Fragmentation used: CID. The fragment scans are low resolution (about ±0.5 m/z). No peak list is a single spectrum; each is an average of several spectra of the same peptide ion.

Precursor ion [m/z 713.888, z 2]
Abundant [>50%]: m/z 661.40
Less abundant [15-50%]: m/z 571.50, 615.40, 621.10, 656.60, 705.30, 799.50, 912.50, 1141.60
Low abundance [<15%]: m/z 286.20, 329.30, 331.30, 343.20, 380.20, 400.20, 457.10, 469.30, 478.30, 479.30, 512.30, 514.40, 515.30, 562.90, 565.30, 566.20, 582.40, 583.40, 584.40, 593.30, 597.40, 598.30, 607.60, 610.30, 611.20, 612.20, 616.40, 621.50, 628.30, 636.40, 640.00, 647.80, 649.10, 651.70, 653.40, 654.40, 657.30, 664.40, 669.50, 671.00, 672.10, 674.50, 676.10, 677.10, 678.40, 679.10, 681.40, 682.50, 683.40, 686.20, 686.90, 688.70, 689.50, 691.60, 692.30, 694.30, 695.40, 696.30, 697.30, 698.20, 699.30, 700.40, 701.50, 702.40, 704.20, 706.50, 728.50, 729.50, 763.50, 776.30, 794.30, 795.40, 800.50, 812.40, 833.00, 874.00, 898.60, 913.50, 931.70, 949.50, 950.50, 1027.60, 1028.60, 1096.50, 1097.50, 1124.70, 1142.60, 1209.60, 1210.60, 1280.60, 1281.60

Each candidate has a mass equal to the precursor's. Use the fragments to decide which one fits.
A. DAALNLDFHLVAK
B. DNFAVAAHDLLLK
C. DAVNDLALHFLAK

Select C (DAVNDLALHFLAK). The matched b and y ions number 5 for A, 4 for B and 23 for C.

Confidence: near certain
Matched peaks: 799.50 y7; 656.60 y12^2; 615.40 y5; 912.50 y8; 1141.60 y10; 621.10 y11^2; 571.50 y10^2; 728.50 y6; 478.30 y4; 949.50 b9; 1027.60 y9; 1209.60 b11; 1280.60 b12; 800.50 y7 isotope; 1142.60 y10 isotope; 913.50 y8 isotope; 1281.60 b12 isotope; 1096.50 b10; 1028.60 y9 isotope; 1210.60 b11 isotope; 699.30 b7; 616.40 y5 isotope; 950.50 b9 isotope; 515.30 b5; 681.40 b7-18; 729.50 y6 isotope; 597.40 y5-18; 812.40 b8; 1097.50 b10 isotope; 479.30 y4 isotope; 331.30 y3; 628.30 b6; 795.40 b8-17; 286.20 b3; 610.30 b6-18; 400.20 b4